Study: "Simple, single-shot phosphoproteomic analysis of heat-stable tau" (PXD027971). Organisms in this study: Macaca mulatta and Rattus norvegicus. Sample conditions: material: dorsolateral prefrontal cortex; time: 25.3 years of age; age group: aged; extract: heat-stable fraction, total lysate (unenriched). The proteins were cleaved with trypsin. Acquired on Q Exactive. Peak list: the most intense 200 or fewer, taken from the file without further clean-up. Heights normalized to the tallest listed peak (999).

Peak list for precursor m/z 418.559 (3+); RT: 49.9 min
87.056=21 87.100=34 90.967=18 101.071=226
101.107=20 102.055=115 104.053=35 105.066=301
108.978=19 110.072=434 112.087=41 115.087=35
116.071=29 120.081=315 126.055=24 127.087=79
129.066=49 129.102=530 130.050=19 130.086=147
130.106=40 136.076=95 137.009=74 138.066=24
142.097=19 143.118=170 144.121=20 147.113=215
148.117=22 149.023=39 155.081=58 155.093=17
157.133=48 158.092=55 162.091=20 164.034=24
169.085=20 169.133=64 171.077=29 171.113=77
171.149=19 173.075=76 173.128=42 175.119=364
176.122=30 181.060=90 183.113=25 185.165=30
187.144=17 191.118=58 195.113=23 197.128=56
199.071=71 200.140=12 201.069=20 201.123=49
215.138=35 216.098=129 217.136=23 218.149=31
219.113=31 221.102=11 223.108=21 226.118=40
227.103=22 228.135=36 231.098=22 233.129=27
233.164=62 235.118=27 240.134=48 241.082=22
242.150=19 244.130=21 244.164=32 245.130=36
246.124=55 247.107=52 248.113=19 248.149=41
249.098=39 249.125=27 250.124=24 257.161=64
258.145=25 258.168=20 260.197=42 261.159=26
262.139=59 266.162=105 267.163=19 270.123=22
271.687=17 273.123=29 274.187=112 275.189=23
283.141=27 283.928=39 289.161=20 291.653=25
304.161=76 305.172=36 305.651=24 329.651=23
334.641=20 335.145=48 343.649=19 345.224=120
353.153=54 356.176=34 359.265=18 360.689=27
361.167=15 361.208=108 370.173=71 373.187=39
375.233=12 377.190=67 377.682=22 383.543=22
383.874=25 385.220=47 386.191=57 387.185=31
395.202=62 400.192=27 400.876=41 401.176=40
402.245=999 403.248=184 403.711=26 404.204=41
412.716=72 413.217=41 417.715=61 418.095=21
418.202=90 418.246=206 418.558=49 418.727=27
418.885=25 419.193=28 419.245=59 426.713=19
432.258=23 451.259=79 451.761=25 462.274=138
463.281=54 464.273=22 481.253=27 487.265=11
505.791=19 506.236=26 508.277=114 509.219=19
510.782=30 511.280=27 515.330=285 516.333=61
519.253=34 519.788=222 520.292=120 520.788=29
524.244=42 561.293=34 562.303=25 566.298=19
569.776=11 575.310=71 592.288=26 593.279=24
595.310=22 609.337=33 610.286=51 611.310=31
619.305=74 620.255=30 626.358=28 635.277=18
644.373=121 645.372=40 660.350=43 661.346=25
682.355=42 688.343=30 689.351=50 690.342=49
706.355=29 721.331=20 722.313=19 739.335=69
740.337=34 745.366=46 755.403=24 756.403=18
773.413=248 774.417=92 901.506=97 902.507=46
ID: SQHKEELGAVR (prob. 99%)
Modified residues: none
Formula: C52H88N18O18
Calculated mass: 1252.6524 Da
Precursor neutral mass: 1252.655 Da
Residues the ladder does not order: S1-Q2
Ion assignments:
| m/z | ion |
|---|---|
| 175.119 | y1 +R |
| 274.187 | y2 +V |
| 345.224 | y3 +A |
| 402.245 | y4 +G |
| 515.330 | y5 +L |
| 258.168 | y5++ |
| 644.373 | y6 +E |
| 773.413 | y7 +E |
| 901.506 | y8 +K |
| 451.259 | y8++ |
| 519.788 | y9++ +H |
| 216.098 | b2 +SQ |
| 353.153 | b3 +H |
| 481.253 | b4 +K |
| 305.651 | b5++ +E |
| 739.335 | b6 +E |
| 370.173 | b6++ |
| 426.713 | b7++ +L |
| 158.092 | y1-NH3 |
| 257.161 | y2-NH3 |
| 385.220 | y4-NH3 |
| 626.358 | y6-H2O |
| 755.403 | y7-H2O |
| 510.782 | y9-H2O++ |
| 199.071 | b2-NH3 |
| 335.145 | b3-H2O |
| 592.288 | b5-H2O |
| 721.331 | b6-H2O |
| 722.313 | b6-NH3 |
| 361.167 | b6-H2O++ |
| 418.558 | precursor+++ |
| 129.066 | internal GA |
| 143.118 | internal LG-CO |
| 171.113 | internal LG |
| 228.135 | internal GAV |
| 240.134 | internal KE-H2O |
| 242.150 | internal LGA |
| 258.145 | internal KE |
| 266.162 | internal HK |
| 377.190 | internal HKE-H2O |
| 387.185 | internal KEE |
| 395.202 | internal HKE |
| 524.244 | internal HKEE |
| 101.071 | immonium Q |
| 101.107 | immonium K |
| 102.055 | immonium E |
| 110.072 | immonium H |
| 112.087 | immonium R-NH3 |
| 144.121 | internal LG-CO 13C |
| 176.122 | y1 13C |
| 267.163 | internal HK 13C |
| 275.189 | y2 13C |
| 403.248 | y4 13C |
| 451.761 | y8++ 13C |
| 511.280 | y9-H2O++ 13C |
| 516.333 | y5 13C |
| 520.292 | y9++ 13C |
| 520.788 | y9++ 13C2 |
| 645.372 | y6 13C |
| 740.337 | b6 13C |
| 756.403 | y7-H2O 13C |
| 774.417 | y7 13C |
| 902.507 | y8 13C |